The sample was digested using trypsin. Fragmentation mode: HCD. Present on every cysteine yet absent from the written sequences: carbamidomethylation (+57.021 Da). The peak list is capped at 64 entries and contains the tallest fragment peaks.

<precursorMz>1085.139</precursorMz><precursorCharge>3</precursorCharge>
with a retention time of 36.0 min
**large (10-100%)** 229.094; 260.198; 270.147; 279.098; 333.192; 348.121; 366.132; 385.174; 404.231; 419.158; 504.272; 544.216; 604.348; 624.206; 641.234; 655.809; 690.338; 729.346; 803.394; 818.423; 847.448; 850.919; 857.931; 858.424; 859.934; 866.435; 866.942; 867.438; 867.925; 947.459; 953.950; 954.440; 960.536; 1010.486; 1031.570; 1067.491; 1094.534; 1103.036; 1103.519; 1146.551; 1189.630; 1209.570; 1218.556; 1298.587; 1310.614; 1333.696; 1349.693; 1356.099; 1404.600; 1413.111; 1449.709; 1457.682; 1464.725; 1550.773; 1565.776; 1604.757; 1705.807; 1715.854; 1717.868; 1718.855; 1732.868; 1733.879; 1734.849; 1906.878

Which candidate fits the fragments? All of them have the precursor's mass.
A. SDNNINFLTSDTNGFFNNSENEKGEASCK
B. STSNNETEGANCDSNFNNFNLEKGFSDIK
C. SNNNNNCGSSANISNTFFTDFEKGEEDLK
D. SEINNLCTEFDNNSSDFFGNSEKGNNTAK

C fits best.

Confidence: 0.99
Assignments:
  260.198 y2+
  504.272 y4+
  544.216 b5+
  641.234 b6-NH3+
  655.809 y11++
  690.338 y6+
  729.346 y12++
  818.423 y7+
  947.459 y8+
  953.950 y16++
  1010.486 y17++
  1067.491 y18++
  1094.534 y9+
  1103.036 y19++
  1146.551 y20++
  1209.570 y10+
  1218.556 y22++
  1298.587 y23++
  1310.614 y11+
  1457.682 y12+
  1604.757 y13+
  1705.807 y14+
  1906.878 y16+